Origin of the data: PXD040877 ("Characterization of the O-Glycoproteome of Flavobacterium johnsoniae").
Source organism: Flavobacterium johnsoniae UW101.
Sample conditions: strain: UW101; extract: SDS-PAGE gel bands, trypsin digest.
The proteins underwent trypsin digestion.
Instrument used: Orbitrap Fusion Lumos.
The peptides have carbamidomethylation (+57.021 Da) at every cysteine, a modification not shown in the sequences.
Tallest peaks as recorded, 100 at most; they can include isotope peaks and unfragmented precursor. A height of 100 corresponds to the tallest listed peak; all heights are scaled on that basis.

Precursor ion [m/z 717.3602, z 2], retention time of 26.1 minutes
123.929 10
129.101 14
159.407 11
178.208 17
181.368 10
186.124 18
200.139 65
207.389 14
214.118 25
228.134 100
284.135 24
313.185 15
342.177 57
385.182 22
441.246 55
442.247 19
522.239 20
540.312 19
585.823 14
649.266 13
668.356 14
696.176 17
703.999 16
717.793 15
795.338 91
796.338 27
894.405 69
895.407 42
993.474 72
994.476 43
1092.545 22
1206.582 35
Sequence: NLNVVVGSEHTHGA 0.99
Modifications: none; Molecular formula: C60H96N20O21; Share of listed intensity explained: 83%; Cleavages seen: 8 of 13; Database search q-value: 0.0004; Protein match: Large ribosomal subunit protein uL13 (rplM, A5FJH1); Species: Flavobacterium johnsoniae; Observed mass: 1432.706 Da; Cleavage: one end was not made by the enzyme; Residues whose order the peaks leave open: N1-L2, G7-E9, H12-A14
What each peak is:
- 186.124: int NV-CO
- 200.139: a2
- 214.118: int NV
- 228.134: b2
- 284.135: y3
- 313.185: int NVV
- 342.177: b3
- 385.182: y4
- 441.246: b4
- 442.247: b4+i
- 522.239: y5
- 540.312: b5
- 795.338: y8
- 796.338: y8+i
- 894.405: y9
- 895.407: y9+i
- 993.474: y10
- 994.476: y10+i
- 1092.545: y11
- 1206.582: y12